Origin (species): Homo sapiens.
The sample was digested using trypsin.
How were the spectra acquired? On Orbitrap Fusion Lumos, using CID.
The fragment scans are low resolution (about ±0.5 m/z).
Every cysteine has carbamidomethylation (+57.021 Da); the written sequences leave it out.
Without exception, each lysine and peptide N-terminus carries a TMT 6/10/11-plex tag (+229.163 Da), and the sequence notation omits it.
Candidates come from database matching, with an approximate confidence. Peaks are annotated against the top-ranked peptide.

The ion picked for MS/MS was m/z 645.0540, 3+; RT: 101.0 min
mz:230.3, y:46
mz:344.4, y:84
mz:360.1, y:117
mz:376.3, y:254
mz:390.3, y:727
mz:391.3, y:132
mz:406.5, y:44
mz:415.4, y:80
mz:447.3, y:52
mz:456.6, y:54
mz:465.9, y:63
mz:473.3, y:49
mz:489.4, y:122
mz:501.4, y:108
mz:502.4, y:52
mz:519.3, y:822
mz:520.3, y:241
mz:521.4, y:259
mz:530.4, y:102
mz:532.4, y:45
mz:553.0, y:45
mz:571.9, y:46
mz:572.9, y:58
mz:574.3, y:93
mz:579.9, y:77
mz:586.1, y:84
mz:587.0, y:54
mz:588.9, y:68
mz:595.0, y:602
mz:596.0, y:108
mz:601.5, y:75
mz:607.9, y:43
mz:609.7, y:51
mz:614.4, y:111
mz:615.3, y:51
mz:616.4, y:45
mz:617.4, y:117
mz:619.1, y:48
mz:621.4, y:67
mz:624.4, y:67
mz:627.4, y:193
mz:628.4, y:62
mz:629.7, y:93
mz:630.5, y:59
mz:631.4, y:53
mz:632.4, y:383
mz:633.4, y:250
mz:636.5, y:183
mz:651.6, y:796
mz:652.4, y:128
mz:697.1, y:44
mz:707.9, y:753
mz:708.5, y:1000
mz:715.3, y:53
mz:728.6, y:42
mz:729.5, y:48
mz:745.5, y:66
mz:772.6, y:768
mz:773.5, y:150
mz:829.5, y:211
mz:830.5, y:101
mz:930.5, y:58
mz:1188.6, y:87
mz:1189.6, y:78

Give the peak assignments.
344.4 -> b1+, 376.3 -> y1+, 415.4 -> b6++, 465.9 -> b7++, 501.4 -> y2-H2O+, 519.3 -> y2+, 520.3 -> y2+ 13C, 521.4 -> b8-H2O++, 530.4 -> b8++, 553.0 -> y7++, 586.1 -> b9-H2O++, 595.0 -> b9++, 614.4 -> y3-H2O+, 632.4 -> y3+, 651.6 -> b10++, 707.9 -> b11++, 728.6 -> y4-NH3+, 745.5 -> y4+, 829.5 -> b6+, 830.5 -> b6+ 13C, 930.5 -> b7+, 1188.6 -> b9+, 1189.6 -> b9+ 13C

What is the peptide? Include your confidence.
NLATTVTEEILE[Methyl]K
Probability: 0.90